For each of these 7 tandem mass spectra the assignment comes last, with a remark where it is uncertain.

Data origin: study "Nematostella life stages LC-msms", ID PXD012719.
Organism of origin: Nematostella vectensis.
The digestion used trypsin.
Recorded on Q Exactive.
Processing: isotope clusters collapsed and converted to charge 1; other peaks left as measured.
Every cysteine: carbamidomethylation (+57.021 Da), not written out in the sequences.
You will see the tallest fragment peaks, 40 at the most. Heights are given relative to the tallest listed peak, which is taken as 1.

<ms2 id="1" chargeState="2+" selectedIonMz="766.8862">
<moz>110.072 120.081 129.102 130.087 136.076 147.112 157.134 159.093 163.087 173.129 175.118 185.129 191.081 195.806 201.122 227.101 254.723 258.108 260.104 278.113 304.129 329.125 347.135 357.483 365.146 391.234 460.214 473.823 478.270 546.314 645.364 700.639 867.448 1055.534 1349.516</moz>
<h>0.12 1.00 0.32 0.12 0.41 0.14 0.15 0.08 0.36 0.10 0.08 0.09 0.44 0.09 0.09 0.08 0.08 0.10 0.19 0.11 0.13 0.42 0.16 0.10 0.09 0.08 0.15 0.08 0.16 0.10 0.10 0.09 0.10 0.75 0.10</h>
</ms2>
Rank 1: (+43.01)-FSSISTEFLSLMK (confidence 90%)
Chemical formula: C69H109N15O22S
Protein match: Dynein heavy chain, cytoplasmic (NEMVEDRAFT_v1g241316, A7RXA1)
Position in protein: 1574-1586
Observed mass: 1531.758 Da
Peak identities: imm(F) = 120.081, y9+ = 1055.534, b1+ = 191.081, a1+ = 163.087, y1-H2O+ = 129.102, b2-H2O+ = 260.104, b3-H2O+ = 347.135, y4+ = 478.270, b4-H2O+ = 460.214, y1+ = 147.112, y1-NH3+ = 130.087, b2+ = 278.113, internal SI-CO = 173.129, y7+ = 867.448, internal SI = 201.122, b3+ = 365.146, y3+ = 391.234

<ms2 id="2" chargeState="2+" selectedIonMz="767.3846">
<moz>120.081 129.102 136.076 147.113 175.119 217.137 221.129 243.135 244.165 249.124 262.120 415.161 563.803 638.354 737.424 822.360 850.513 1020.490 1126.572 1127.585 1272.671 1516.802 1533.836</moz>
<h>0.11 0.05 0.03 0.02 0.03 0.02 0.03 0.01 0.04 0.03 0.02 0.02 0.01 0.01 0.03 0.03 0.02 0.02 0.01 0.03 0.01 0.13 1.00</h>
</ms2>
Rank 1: FNGDSYIVLNTYK (confidence 90%)
Chemical formula: C71H104N16O22
Protein match: Gelsolin-like domain-containing protein (NEMVEDRAFT_v1g98476, A7RZ88)
Position in protein: 70-82
Observed mass: 1532.755 Da
Peak identities: imm(F) = 120.081, y1-H2O+ = 129.102, imm(Y) = 136.076, y6+ = 737.424, y1+ = 147.113, b2+ = 262.120, y7+ = 850.513, y5+ = 638.354, y11+ = 1272.671

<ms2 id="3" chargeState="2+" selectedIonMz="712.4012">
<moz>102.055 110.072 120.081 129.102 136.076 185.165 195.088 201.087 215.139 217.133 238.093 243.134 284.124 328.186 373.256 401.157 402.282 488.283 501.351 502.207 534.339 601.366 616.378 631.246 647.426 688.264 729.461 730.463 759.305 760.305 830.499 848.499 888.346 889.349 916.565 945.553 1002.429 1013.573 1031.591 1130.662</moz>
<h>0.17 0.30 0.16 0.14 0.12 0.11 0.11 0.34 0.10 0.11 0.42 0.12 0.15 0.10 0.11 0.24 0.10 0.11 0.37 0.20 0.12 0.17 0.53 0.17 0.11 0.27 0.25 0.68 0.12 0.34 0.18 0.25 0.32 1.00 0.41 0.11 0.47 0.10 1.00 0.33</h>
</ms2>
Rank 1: GHLILLSNPFIEA (confidence 80%); anything else (confidence 20%)
Observed mass: 1422.788 Da
Peak identities: y2-H2O+ = 201.087, imm(H) = 110.072, b8+ = 848.499, imm(E) = 102.055, imm(F) = 120.081, b5+ = 534.339, b6+ = 647.426, b2+ = 195.088, b9+ = 945.553

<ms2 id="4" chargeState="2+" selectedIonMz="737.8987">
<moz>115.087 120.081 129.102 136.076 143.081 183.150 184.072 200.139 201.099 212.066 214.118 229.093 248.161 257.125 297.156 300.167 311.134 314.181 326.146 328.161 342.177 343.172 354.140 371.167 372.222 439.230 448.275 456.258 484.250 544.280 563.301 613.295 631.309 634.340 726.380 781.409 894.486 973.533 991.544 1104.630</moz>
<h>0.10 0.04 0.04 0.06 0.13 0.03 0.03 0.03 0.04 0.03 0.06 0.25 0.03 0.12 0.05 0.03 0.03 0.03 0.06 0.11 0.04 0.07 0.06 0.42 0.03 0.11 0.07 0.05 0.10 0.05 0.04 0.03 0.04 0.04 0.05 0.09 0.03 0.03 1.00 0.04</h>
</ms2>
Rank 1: (+43.01)-VNNIPIFADSITK (confidence 90%)
Chemical formula: C66H107N17O21
Protein match: Uncharacterized protein (NEMVEDRAFT_v1g248489, A7T1D0)
Position in protein: 109-121
Observed mass: 1473.783 Da
Peak identities: y9+ = 991.544, b3+ = 371.167, internal NN = 229.093, b1+ = 143.081, b2+ = 257.125, internal NNIP = 439.230, b4+ = 484.250, a1+ = 115.087, y7+ = 781.409, a3+ = 343.172, y4+ = 448.275, b3-NH3+ = 354.140, internal PIFAD = 544.280, a4+ = 456.258, imm(F) = 120.081, internal PIFADS = 631.309, y6+ = 634.340, internal NN-CO = 201.099, internal NNI = 342.177, y5+ = 563.301, y10+ = 1104.630, y1-H2O+ = 129.102, y2+ = 248.161, y8+ = 894.486, y9-H2O+ = 973.533

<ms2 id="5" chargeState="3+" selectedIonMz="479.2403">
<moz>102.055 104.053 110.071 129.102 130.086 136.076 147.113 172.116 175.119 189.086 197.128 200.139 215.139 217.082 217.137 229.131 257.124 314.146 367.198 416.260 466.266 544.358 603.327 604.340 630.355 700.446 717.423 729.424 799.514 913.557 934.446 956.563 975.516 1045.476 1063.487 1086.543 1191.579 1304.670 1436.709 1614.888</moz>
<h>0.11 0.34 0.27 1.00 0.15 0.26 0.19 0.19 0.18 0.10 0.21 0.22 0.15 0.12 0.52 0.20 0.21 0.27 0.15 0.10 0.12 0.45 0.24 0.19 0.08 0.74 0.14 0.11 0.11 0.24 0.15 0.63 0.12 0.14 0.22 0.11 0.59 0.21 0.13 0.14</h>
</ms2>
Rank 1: ELSEEELTEAKR selected as M+2 (confidence 90%)
Chemical formula: C59H100N16O25
Protein match: uridine/cytidine kinase (NEMVEDRAFT_v1g149979, A7T8B4)
Position in protein: 64-75
Observed mass: 1434.699 Da (M+2 peak)
Peak identities: y10+ = 1191.579, y11+ = 1304.670, y5+ = 604.340, y1+ = 175.119, a2+ = 215.139, y6+ = 717.423, y8+ = 975.516, a1+ = 102.055, y9-H2O+ = 1086.543

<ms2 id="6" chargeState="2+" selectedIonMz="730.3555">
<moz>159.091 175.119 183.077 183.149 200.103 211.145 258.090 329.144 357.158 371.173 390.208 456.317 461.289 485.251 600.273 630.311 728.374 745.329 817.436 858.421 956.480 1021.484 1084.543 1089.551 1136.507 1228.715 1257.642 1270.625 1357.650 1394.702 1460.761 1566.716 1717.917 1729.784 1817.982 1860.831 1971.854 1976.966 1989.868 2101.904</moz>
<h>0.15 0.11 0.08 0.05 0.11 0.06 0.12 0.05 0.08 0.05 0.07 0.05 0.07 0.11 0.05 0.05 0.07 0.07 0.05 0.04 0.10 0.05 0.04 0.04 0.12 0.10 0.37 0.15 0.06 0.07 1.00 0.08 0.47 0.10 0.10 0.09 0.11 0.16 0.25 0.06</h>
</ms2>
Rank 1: TSWQDLKDYFR selected as M+1 (confidence 99%)
Chemical formula: C67H95N17O20
Protein match: RRM domain-containing protein (NEMVEDRAFT_v1g26678, A7SAJ5)
Position in protein: 118-128
Observed mass: 1458.696 Da (M+1 peak)
Peak identities: imm(W) = 159.091, y9+ = 1270.625, y1+ = 175.119, y3+ = 485.251, y7+ = 956.480, b3-H2O+ = 357.158, y5+ = 728.374, y10+ = 1357.650, y4+ = 600.273, y8+ = 1084.543

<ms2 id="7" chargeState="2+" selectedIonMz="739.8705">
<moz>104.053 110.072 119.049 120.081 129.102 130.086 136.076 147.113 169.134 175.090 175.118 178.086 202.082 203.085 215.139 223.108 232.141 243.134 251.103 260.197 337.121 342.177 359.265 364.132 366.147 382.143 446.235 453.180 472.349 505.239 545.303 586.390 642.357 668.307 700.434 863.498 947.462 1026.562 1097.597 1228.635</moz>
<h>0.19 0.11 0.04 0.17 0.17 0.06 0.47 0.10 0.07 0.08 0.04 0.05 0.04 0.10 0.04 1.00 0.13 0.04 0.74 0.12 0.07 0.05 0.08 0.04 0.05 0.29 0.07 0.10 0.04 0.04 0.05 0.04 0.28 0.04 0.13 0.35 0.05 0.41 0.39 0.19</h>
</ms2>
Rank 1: SYMAYYNNLVLK (confidence 99%)
Chemical formula: C69H103N15O19S
Protein match: Vitellogenin (NEMVEDRAFT_v1g205229, A7S177)
Position in protein: 678-689
Observed mass: 1477.726 Da
Peak identities: a2+ = 223.108, b2+ = 251.103, imm(Y) = 136.076, y8+ = 1026.562, y9+ = 1097.597, y7+ = 863.498, b3+ = 382.143, y10+ = 1228.635, imm(M) = 104.053, y1-H2O+ = 129.102, y6+ = 700.434, y2+ = 260.197, b4+ = 453.180, y1+ = 147.113, internal MA = 203.085, y3+ = 359.265, internal MA-CO = 175.090, y1-NH3+ = 130.086, internal YMA = 366.147, internal NNL = 342.177, internal YNNL = 505.239, y4+ = 472.349, b3-H2O+ = 364.132, y5+ = 586.390